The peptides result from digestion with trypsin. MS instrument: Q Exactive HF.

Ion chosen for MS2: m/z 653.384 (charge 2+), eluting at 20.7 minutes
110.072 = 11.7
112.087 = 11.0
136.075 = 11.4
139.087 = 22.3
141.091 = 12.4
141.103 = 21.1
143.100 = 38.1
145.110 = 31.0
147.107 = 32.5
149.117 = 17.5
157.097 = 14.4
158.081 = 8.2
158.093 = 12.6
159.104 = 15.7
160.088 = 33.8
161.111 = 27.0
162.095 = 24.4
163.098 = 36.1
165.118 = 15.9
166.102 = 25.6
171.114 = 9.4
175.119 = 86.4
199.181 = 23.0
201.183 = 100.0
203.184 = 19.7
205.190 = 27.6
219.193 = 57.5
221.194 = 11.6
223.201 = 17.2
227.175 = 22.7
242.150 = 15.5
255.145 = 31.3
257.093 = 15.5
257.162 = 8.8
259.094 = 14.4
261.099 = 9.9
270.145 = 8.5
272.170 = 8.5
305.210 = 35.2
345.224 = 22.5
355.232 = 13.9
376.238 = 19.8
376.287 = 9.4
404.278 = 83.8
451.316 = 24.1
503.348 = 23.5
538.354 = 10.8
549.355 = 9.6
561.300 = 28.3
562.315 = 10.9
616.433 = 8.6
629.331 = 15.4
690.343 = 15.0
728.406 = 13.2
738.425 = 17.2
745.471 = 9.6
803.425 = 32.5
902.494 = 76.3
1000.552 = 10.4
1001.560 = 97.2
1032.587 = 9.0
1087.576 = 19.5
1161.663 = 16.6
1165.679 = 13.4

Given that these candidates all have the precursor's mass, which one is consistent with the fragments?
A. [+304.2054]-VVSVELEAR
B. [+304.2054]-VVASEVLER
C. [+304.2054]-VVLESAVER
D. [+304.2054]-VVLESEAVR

Option D.

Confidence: 99%
Ions assigned:
ion	m/z
y1	175.119
b1	404.278
y8	902.494
intact tag	305.210
y7	803.425
y5	561.300
b2	503.348
y3	345.224
y6	690.343
y1-17	158.093
imm R-17	112.087
b4	745.471
a1	376.287
b7	1032.587
y2-17	257.162
b3	616.433